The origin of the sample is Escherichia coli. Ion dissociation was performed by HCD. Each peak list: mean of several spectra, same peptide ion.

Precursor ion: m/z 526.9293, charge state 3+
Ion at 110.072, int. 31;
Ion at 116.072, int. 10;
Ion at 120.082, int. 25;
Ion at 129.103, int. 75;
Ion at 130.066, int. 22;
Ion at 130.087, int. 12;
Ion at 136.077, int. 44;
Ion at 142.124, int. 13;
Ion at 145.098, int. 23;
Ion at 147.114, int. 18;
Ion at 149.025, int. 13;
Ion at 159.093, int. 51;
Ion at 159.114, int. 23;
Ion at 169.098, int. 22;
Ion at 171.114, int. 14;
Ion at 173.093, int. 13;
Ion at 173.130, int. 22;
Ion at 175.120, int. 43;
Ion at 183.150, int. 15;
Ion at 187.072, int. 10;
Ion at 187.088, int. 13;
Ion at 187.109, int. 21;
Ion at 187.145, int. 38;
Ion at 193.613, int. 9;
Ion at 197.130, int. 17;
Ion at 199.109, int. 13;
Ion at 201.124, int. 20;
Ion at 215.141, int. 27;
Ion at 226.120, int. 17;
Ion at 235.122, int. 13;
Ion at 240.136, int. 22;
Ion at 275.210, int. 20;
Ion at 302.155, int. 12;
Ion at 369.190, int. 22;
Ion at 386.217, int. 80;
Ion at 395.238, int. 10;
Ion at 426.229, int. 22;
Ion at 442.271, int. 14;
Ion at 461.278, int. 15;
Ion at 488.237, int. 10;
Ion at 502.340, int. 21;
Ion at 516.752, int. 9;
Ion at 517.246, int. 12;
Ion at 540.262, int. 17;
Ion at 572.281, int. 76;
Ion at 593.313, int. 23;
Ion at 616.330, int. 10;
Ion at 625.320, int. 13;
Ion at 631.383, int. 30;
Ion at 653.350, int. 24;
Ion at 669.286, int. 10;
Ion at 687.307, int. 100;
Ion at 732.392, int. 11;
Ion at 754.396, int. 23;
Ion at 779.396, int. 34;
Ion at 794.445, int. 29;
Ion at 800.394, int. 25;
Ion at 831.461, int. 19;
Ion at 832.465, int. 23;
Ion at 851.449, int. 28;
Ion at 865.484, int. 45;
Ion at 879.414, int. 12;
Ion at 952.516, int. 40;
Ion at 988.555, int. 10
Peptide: YKGMLWIDGEPNR - 0.99
Molecular formula: C71H107N19O20S
Cleavages seen: 6 of 12
Protein: Zinc chaperone YjiA (yjiA, P24203)
Position in protein: 258-270
Organism: Escherichia coli
Order not fixed by the main ion series: Y1-L5, G9-E10, P11-N12
Assigned peaks:
175.120 y1+
386.217 y3+
193.613 y3++
572.281 y5+
687.307 y6+
800.394 y7+
593.313 b5+
779.396 b6+
369.190 y3-NH3+
302.155 internal-GML
488.237 internal-GMLW
136.077 Imm-Y
159.093 Imm-W